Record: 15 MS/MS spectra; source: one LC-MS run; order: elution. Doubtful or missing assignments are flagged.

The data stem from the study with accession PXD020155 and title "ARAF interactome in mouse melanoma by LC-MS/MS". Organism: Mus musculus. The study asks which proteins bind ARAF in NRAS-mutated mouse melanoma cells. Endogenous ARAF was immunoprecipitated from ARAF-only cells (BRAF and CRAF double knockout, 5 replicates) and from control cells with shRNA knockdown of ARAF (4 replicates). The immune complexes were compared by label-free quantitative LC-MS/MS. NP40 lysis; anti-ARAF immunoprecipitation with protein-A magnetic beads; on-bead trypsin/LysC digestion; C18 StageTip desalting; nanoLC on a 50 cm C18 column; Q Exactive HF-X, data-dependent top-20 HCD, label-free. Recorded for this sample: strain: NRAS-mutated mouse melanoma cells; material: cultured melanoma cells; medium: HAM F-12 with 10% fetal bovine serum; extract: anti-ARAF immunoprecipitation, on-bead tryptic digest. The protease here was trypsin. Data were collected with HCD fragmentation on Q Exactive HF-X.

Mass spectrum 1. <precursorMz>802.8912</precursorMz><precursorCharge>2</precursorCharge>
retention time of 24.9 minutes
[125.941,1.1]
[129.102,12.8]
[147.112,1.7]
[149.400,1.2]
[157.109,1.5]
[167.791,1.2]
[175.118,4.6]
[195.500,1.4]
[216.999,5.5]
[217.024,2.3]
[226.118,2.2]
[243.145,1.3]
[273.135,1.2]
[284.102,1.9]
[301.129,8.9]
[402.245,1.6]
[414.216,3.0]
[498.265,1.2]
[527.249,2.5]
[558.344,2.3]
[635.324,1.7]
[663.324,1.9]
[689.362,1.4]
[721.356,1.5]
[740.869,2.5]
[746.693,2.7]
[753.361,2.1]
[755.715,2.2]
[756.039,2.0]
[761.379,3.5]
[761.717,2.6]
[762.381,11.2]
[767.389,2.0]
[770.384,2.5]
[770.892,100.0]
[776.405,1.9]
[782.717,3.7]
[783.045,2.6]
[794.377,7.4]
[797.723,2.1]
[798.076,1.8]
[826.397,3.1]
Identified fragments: 157.109 = y1-H2O, 175.118 = y1, 273.135 = a2, 301.129 = b2, 402.245 = y3, 414.216 = b3, 558.344 = y4, 689.362 = y11-CH4SO²⁺, 721.356 = y11²⁺, 770.892 = precursor-CH4SO²⁺, 794.377 = precursor-NH3²⁺
Assignment: YHLGM(ox)YHERINR
Estimated confidence: fairly confident, 90%
Elemental formula: C70H105N23O19S
Intensity explained: 60%
Source protein: 2-oxoglutarate dehydrogenase-like, mitochondrial (Ogdhl, E9Q7L0)

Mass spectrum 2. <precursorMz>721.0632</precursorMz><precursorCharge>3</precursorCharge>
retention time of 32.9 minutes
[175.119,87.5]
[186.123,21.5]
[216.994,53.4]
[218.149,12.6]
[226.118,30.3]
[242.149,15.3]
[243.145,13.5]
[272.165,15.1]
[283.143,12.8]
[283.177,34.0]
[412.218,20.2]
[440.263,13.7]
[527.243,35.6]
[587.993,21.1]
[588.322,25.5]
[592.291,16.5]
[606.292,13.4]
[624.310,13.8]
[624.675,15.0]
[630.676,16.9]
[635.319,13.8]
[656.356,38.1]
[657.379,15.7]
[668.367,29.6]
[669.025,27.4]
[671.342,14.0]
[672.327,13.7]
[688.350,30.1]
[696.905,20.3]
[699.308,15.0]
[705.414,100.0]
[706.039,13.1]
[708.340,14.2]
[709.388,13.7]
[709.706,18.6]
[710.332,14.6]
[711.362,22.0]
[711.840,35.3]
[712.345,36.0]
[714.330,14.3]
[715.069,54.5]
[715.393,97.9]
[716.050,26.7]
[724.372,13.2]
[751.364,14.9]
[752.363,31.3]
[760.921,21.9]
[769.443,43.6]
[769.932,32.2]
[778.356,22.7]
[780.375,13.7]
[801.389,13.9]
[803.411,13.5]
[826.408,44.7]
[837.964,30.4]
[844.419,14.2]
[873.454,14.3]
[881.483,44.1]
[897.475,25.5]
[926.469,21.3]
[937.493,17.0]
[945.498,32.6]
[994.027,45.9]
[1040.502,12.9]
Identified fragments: 175.119 = y1, 226.118 = internal-QP, 242.149 = internal-LQ, 272.165 = b3, 588.322 = b11²⁺, 606.292 = b6-H2O, 624.310 = b6, 630.676 = y17³⁺, 696.905 = y13-NH3²⁺, 705.414 = y13²⁺, 715.069 = precursor-H2O³⁺, 715.393 = precursor-NH3³⁺, 724.372 = a7, 752.363 = b7, 760.921 = y14-NH3²⁺, 769.443 = y14²⁺, 837.964 = y15²⁺, 881.483 = y16²⁺, 945.498 = y17²⁺, 994.027 = b19²⁺
Assignment: SALQSHQPVARPVAMGLSRR
Estimated confidence: fairly confident, 90%
Elemental formula: C91H157N33O26S
Intensity explained: 45%
Source protein: PHD and RING finger domain-containing protein 1 (Phrf1, A6H619)

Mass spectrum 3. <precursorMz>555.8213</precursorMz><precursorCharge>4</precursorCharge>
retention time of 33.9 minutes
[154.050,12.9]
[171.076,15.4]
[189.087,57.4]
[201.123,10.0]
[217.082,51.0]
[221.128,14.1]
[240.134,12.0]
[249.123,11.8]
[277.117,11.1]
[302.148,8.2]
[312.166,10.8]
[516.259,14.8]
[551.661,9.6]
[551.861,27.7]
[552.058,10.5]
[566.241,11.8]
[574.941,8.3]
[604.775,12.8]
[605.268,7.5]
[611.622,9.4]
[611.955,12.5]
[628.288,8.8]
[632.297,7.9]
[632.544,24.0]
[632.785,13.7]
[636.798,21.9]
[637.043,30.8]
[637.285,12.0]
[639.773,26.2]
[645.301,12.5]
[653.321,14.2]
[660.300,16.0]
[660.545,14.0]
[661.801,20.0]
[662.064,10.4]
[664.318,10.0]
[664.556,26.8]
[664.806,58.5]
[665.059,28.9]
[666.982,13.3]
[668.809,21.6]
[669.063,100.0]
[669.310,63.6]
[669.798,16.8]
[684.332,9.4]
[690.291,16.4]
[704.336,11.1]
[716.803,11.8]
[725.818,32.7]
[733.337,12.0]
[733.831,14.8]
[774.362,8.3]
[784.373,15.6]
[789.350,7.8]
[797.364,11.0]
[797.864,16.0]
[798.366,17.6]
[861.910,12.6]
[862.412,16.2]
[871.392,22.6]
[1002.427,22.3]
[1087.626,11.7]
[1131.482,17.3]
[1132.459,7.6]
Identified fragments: 312.166 = b5²⁺, 1087.626 = y9
Assignment: RISHEVSPVKPIAVREFQK
Estimated confidence: tentative, 60%
Alternative assignments: anything else [tentative, 40%]
Likely also present: SEATFEMSMHHTMK, charge 3, m/z 556.24; its peaks: 217.082 = b2, 516.259 = y4, 653.321 = y5, 871.392 = y7, 1002.427 = y8, 1131.482 = y9

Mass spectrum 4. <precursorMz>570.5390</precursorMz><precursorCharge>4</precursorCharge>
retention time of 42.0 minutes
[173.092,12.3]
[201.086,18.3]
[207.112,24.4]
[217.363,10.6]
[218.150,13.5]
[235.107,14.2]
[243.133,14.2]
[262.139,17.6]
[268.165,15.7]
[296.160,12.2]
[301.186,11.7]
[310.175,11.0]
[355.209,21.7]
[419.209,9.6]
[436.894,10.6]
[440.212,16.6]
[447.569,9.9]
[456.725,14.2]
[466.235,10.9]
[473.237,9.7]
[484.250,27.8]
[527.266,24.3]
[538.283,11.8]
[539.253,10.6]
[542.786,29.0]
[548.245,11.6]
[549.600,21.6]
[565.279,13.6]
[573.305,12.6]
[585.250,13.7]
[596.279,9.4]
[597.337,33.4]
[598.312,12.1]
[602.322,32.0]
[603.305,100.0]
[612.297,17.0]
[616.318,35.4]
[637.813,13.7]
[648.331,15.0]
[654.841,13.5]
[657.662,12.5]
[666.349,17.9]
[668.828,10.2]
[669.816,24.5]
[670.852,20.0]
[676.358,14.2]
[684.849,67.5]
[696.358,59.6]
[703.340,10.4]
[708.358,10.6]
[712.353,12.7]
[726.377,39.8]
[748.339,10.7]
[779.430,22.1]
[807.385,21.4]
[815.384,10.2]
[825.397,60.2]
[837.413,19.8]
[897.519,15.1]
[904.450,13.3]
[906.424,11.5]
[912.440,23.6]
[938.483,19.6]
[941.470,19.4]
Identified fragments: none made
Assignment: no reliable match

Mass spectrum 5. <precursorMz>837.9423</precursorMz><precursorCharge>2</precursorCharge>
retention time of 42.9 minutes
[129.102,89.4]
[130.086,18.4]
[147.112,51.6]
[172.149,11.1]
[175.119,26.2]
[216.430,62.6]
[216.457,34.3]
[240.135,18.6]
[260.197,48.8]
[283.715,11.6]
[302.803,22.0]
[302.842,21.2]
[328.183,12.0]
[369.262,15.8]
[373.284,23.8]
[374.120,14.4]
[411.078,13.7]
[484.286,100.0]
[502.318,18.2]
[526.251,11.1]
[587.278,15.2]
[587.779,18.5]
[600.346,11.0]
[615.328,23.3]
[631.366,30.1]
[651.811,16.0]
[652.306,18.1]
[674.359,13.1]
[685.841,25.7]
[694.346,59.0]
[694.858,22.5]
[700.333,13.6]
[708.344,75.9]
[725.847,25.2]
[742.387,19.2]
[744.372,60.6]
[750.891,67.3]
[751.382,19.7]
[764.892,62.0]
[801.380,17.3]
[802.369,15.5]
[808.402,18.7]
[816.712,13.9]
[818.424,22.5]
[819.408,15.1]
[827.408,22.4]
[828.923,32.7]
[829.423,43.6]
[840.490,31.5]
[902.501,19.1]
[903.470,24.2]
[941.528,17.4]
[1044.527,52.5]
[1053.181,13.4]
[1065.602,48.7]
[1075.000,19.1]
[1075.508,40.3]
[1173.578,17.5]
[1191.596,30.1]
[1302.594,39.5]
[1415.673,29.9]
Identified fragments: 129.102 = y1-H2O, 130.086 = y1-NH3, 147.112 = y1, 260.197 = y2, 369.262 = b3, 373.284 = y3, 374.120 = internal-DEE, 484.286 = b4, 502.318 = y4, 587.278 = b10²⁺, 587.779 = y10-NH3²⁺, 615.328 = b5, 631.366 = y5, 651.811 = b11²⁺, 708.344 = b12²⁺, 744.372 = b6, 750.891 = y13-H2O²⁺, 751.382 = y13-NH3²⁺, 764.892 = b13²⁺, 801.380 = b7, 828.923 = precursor-H2O²⁺, 829.423 = precursor-NH3²⁺, 1044.527 = b9, 1173.578 = b10, 1191.596 = y10, 1302.594 = b11, 1415.673 = b12
Assignment: RVLDMEGKDEELIK
Estimated confidence: confident, 99%
Elemental formula: C71H123N19O25S
Intensity explained: 57%
Source protein: Filamin A-interacting protein 1-like (Filip1l, Q6P6L0)

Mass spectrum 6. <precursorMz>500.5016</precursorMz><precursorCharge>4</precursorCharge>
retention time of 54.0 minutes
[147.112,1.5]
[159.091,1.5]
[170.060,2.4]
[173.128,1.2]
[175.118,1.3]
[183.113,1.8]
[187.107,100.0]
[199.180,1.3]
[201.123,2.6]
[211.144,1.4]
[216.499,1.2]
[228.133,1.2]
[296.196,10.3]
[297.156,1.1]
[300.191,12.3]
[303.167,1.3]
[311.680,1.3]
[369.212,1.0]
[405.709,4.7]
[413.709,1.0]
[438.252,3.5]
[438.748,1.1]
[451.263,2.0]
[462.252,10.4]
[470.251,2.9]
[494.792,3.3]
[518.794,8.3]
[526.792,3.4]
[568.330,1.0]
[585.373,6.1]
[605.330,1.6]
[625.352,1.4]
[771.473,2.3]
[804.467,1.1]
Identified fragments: 175.118 = y1, 303.167 = y5-NH3²⁺, 311.680 = y5²⁺, 405.709 = y7²⁺, 462.252 = y8²⁺, 518.794 = y9²⁺, 568.330 = y10²⁺, 605.330 = y5-NH3, 625.352 = y11²⁺
Assignment: SSEM(ox)GIENVILGMPHRGR
Estimated confidence: fairly confident, 90%
Elemental formula: C82H139N27O27S2
Intensity explained: 16%
Source protein: 2-oxoglutarate dehydrogenase-like, mitochondrial (Ogdhl, E9Q7L0)

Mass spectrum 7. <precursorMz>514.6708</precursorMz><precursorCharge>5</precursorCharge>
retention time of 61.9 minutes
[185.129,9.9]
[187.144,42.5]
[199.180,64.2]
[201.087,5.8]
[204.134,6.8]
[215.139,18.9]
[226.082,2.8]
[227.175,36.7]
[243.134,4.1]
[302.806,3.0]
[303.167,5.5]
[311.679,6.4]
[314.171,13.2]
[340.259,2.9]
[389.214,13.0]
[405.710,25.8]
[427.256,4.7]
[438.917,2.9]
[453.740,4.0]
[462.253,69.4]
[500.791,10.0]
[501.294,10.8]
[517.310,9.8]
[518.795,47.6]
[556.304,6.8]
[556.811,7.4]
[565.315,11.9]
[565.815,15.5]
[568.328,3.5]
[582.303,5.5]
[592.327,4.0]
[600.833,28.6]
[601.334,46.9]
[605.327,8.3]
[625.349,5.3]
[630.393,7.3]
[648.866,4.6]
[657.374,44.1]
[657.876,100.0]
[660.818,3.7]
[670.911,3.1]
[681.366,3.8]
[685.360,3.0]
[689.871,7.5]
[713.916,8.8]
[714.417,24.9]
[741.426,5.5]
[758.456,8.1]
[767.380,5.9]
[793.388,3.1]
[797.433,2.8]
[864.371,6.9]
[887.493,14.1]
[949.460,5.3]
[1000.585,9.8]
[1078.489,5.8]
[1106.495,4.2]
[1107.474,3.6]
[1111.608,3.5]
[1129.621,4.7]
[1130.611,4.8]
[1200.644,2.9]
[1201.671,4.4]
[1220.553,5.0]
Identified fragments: 187.144 = a2, 215.139 = b2, 303.167 = y5-NH3²⁺, 311.679 = y5²⁺, 405.710 = y7²⁺, 453.740 = y8-NH3²⁺, 462.253 = y8²⁺, 518.795 = y9²⁺, 568.328 = y10²⁺, 605.327 = y5-NH3, 625.349 = y11²⁺, 660.818 = b12²⁺, 689.871 = y12²⁺, 767.380 = b14²⁺, 793.388 = y7-NH3
Assignment: TIIDKSSEM(ox)GIENVILGMPHRGR
Estimated confidence: fairly confident, 90%
Elemental formula: C108H185N33O35S2
Intensity explained: 29%
Source protein: 2-oxoglutarate dehydrogenase-like, mitochondrial (Ogdhl, E9Q7L0)
Likely also present: ILLAELEQLKGQGK, charge 3, m/z 513.98; its peaks: 204.134 = y2, 227.175 = b2, 340.259 = b3, 389.214 = y4, 517.310 = y5, 630.393 = y6, 887.493 = y8, 1129.621 = y10

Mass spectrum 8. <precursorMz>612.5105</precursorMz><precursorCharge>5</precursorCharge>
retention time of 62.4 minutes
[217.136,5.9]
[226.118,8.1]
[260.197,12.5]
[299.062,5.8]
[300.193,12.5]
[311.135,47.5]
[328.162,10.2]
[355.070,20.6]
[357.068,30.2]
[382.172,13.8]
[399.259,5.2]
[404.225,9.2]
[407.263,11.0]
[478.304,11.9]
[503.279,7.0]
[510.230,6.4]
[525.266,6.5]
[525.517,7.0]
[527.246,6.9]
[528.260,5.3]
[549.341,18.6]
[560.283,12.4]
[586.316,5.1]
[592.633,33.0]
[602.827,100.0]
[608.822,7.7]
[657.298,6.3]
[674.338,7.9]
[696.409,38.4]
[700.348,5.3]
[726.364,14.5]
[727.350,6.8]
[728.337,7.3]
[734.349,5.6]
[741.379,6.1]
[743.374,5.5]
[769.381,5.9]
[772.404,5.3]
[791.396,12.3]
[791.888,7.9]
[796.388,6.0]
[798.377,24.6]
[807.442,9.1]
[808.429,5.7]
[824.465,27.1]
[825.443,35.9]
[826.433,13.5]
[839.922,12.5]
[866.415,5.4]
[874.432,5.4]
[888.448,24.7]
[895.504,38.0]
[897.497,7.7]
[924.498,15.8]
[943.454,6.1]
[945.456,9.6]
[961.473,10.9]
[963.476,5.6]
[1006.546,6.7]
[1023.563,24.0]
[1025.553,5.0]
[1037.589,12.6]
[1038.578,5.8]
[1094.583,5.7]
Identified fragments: 560.283 = y14³⁺, 592.633 = y15³⁺, 608.822 = y10²⁺, 674.338 = y11²⁺, 734.349 = y12-NH3²⁺, 791.396 = y13²⁺, 839.922 = y14²⁺, 874.432 = b7, 888.448 = y15²⁺, 943.454 = b8-H2O, 961.473 = b8
Assignment: MWGRVPFSPGPAPPPHMGELDQERLTR
Estimated confidence: fairly confident, 90%
Elemental formula: C136H208N40O37S2
Intensity explained: 16%
Source protein: GRB10-interacting GYF protein 2 (Gigyf2, Q6Y7W8)
Likely also present: QAQAQFAAFLK, charge 2, m/z 611.83; its peaks: 260.197 = y2, 328.162 = b3, 407.263 = y3, 478.304 = y4, 549.341 = y5, 696.409 = y6, 824.465 = y7, 895.504 = y8, 963.476 = b9, 1023.563 = y9

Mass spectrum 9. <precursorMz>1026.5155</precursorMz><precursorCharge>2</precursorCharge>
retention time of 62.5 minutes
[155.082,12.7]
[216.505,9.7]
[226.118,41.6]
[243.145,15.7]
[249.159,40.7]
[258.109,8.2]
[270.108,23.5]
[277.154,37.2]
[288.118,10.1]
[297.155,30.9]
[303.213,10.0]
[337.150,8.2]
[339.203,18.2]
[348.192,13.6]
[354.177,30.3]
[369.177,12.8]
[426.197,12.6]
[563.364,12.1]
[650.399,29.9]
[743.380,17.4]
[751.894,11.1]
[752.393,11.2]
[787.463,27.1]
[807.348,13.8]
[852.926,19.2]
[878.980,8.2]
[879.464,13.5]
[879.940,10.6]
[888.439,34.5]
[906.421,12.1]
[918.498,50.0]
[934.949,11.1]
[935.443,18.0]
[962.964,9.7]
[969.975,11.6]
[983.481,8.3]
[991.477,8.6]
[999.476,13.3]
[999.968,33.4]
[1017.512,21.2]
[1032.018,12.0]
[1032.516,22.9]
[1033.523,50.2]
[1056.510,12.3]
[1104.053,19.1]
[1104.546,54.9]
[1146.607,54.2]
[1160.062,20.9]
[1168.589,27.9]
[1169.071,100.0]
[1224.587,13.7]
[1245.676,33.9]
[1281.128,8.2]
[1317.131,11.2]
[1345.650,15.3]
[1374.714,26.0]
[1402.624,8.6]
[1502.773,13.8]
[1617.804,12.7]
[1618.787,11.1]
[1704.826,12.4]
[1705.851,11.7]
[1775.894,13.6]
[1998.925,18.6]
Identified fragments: 249.159 = a2, 258.109 = internal-QE, 277.154 = b2, 303.213 = y2, 348.192 = b3, 563.364 = y4, 650.399 = y5, 743.380 = y12-NH3²⁺, 751.894 = y12²⁺, 752.393 = y12²⁺ iso1, 787.463 = y6, 807.348 = b7, 852.926 = y14²⁺, 879.940 = y15-NH3²⁺, 888.439 = y15²⁺, 906.421 = b8, 918.498 = y7, 969.975 = y16²⁺, 1017.512 = precursor-H2O²⁺, 1033.523 = y8, 1146.607 = y9, 1245.676 = y10, 1374.714 = y11, 1402.624 = b12, 1502.773 = y12, 1617.804 = y13, 1704.826 = y14, 1775.894 = y15
Assignment: LYASDQEVLDMHSFLRK
Estimated confidence: confident, 99%
Elemental formula: C91H142N24O28S
Intensity explained: 46%
Source protein: Protein PML (Pml, Q60953)

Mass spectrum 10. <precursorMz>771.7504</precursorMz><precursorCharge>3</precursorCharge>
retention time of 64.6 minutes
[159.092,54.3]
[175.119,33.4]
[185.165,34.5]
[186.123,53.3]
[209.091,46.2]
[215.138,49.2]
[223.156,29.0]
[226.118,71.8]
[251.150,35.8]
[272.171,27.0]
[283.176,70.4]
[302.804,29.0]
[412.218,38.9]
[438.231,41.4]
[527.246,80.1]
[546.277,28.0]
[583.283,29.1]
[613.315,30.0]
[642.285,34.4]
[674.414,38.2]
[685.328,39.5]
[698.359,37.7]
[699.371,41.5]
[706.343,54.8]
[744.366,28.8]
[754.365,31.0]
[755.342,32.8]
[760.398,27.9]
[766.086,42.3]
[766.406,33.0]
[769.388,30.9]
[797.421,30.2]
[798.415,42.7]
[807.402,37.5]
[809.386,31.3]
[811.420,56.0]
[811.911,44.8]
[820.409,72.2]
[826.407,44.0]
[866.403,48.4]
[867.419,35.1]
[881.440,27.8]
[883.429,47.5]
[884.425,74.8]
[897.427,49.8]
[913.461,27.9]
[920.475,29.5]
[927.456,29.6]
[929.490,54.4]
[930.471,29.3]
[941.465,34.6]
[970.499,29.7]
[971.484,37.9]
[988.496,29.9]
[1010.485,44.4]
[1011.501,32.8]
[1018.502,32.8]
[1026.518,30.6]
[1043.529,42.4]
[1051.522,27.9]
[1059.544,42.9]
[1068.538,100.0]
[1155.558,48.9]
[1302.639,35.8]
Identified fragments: 175.119 = y1, 674.414 = y6, 760.398 = y13²⁺, 820.409 = b15²⁺, 913.461 = b17²⁺, 920.475 = y8, 929.490 = y17²⁺, 1043.529 = y19²⁺, 1302.639 = y11-NH3
Assignment: ARDIPLGATVRNEMDSVIISR
Estimated confidence: fairly confident, 85%
Alternative assignments: anything else [doubtful, 15%]
Elemental formula: C97H169N31O32S
Intensity explained: 14%
Source protein: Protein PALS1 (Pals1, Q9JLB2)

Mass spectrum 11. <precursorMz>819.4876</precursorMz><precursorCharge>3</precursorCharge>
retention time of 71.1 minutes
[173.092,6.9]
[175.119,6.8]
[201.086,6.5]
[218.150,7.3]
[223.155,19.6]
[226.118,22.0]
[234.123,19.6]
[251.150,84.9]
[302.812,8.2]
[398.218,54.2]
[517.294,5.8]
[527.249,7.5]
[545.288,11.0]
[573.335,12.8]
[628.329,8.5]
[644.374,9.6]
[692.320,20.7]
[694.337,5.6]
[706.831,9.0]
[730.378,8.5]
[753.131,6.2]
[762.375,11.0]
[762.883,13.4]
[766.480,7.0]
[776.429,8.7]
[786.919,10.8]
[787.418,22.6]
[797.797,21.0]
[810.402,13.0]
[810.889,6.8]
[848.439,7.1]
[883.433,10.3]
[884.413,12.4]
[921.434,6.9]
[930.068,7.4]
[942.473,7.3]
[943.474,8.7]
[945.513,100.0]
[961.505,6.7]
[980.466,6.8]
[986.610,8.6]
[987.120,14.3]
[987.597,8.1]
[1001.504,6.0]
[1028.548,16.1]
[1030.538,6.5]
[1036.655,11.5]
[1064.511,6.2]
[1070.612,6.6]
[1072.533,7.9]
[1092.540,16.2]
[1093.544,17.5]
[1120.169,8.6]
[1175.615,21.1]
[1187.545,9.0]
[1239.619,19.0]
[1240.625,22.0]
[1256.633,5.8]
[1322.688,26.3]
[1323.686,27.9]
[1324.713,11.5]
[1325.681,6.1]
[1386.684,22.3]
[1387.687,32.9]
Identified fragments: 173.092 = a2, 201.086 = b2, 218.150 = y2, 766.480 = y15²⁺, 930.068 = y18²⁺, 986.610 = y19²⁺, 987.120 = y19²⁺ iso1, 1070.612 = b21²⁺
Assignment: AEGQVLVLDGRGHLLGRLAAIVAK
Estimated confidence: fairly confident, 90%
Elemental formula: C109H190N34O30
Intensity explained: 7%
Source protein: Large ribosomal subunit protein uL13 (Rpl13a, P19253)

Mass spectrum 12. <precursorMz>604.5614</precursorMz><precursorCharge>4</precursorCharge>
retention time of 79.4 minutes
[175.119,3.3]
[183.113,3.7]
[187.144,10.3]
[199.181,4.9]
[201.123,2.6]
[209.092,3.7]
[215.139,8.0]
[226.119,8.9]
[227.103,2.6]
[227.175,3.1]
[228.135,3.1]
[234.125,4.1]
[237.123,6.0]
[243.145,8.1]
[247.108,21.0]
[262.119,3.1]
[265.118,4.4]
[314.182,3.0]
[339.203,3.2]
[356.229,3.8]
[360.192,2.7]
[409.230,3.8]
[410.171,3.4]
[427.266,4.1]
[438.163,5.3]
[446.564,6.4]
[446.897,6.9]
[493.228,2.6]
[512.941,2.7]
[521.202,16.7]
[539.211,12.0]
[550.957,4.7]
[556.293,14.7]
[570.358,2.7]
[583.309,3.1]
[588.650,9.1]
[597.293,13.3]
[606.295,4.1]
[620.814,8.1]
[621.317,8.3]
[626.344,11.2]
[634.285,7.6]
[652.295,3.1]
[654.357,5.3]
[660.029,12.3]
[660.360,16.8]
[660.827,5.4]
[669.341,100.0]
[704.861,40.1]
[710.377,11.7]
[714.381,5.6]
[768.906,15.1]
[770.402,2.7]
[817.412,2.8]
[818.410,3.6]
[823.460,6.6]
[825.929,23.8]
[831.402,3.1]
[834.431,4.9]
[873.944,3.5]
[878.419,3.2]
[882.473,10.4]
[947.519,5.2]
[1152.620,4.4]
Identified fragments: 175.119 = y1, 187.144 = internal-TL-CO, 199.181 = internal-LL-CO, 209.092 = internal-PE-H2O, 215.139 = internal-TL, 227.103 = internal-PE, 227.175 = internal-LL, 228.135 = internal-LN, 237.123 = internal-YT-CO, 243.145 = internal-NK, 247.108 = a2, 265.118 = internal-YT, 314.182 = internal-NKA, 356.229 = internal-LNK, 410.171 = a3, 427.266 = internal-LNKA, 438.163 = b3, 446.564 = y10³⁺, 446.897 = y10³⁺ iso1, 512.941 = y12³⁺, 521.202 = b4-H2O, 539.211 = b4, 550.957 = y13³⁺, 556.293 = y8²⁺, 588.650 = y14³⁺, 620.814 = y9²⁺, 621.317 = y9²⁺ iso1, 626.344 = y15³⁺, 634.285 = b5-H2O, 652.295 = b5, 660.029 = y16³⁺, 660.360 = y16³⁺ iso1, 660.827 = y10-NH3²⁺, 669.341 = y10²⁺, 704.861 = y11²⁺, 714.381 = y17³⁺, 768.906 = y12²⁺, 817.412 = y13-NH3²⁺, 818.410 = y6-NH3, 825.929 = y13²⁺, 882.473 = y14²⁺
Assignment: (pyro)-QYYTLLNKAPEYLHRFYGR
Estimated confidence: confident, 99%
Elemental formula: C115H163N29O29
Intensity explained: 80%
Source protein: Ras GTPase-activating protein-binding protein 2 (G3bp2, P97379)

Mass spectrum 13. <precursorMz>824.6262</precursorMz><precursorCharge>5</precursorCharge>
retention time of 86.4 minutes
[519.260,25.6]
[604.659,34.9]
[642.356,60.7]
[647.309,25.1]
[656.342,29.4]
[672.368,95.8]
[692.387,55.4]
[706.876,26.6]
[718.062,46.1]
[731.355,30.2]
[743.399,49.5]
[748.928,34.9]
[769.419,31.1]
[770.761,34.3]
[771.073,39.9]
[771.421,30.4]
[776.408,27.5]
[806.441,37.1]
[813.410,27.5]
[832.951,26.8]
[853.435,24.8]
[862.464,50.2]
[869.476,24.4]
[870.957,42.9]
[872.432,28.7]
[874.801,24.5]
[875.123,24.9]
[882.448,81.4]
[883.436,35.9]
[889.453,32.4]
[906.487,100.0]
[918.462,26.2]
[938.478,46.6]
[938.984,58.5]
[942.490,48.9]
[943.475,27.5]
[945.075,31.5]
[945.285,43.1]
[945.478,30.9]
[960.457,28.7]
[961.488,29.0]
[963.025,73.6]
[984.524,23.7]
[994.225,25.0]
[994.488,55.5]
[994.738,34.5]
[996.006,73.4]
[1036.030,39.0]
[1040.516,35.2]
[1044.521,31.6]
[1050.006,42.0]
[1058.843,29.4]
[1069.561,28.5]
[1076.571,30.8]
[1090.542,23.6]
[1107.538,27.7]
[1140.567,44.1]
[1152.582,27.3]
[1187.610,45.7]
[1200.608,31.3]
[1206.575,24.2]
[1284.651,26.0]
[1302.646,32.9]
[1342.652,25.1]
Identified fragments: 743.399 = y6-H2O, 862.464 = y7, 869.476 = y15-H2O²⁺, 882.448 = b15²⁺, 938.984 = b16²⁺, 996.006 = b17²⁺, 1036.030 = b18-NH3²⁺, 1044.521 = b18²⁺, 1090.542 = y9, 1187.610 = y10, 1284.651 = y11-H2O, 1302.646 = y11
Assignment: NQIERLTRPGSSYFNLNPFEVLQIDPEVTDEEIKK
Estimated confidence: tentative, 60%
Alternative assignments: anything else [tentative, 40%]

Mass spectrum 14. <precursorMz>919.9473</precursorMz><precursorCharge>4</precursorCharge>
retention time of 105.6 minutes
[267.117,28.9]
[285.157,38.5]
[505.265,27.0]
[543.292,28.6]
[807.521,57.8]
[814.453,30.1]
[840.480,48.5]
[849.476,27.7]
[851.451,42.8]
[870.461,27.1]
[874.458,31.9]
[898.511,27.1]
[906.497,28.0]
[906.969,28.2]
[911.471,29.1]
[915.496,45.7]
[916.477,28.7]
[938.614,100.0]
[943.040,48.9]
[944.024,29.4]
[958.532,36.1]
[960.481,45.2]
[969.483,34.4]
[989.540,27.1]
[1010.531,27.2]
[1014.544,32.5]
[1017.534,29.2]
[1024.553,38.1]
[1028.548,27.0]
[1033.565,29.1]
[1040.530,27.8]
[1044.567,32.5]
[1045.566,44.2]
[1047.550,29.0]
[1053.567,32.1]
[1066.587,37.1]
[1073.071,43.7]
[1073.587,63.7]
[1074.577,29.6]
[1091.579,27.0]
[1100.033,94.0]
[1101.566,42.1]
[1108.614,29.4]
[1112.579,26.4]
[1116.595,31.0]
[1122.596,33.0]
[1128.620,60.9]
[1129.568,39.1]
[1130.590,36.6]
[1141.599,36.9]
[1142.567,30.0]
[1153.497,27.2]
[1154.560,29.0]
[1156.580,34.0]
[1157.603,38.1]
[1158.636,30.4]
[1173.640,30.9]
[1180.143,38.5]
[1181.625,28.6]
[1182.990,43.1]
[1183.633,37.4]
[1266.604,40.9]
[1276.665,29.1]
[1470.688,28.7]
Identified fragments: 505.265 = y4, 1100.033 = y20²⁺, 1153.497 = b11, 1156.580 = y21²⁺, 1266.604 = b12, 1470.688 = y13
Assignment: YSGSSGWPTMVLVLPGNEALFSLETASDYVKDDK
Estimated confidence: tentative, 60%
Alternative assignments: anything else [tentative, 40%]

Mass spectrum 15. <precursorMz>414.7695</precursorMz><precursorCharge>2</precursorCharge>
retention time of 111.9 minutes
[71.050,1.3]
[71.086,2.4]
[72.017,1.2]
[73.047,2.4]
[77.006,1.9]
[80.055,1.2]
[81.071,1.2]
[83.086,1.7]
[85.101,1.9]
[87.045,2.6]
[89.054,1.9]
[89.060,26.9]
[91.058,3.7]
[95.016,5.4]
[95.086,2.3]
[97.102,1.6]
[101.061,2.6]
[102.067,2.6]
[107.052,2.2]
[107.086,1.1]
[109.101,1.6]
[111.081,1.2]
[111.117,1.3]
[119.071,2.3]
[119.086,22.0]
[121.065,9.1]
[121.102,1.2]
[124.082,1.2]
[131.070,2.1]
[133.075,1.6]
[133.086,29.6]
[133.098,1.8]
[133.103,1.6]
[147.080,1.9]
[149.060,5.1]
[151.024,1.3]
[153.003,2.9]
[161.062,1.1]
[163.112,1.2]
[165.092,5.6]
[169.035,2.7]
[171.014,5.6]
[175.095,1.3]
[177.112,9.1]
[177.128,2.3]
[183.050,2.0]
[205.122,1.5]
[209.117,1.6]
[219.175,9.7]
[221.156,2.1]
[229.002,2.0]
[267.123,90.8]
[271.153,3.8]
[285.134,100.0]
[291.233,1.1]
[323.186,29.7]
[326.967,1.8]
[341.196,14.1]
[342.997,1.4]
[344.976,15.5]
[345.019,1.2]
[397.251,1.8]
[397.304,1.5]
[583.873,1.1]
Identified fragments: none made
Assignment: unassigned